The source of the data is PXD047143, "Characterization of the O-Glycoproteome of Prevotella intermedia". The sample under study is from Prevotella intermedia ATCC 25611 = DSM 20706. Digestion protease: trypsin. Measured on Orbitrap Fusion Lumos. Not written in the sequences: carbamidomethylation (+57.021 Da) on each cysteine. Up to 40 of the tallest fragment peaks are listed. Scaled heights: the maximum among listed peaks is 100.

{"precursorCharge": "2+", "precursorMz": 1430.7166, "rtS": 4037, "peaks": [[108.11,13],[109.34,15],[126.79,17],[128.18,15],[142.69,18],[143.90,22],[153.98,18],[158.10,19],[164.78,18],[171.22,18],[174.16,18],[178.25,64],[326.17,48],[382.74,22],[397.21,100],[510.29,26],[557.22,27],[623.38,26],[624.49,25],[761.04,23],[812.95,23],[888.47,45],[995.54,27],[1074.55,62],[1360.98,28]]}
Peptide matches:
- [+26.0157]-EGLALLNGTQNMNSFAVWCLLQAQR (40%)
Precursor neutral mass: 2859.419 Da
Interpreted peaks:
  888.47 y7
  1074.55 y8
  326.17 b3
  397.21 b4
  510.29 b5
  623.38 b6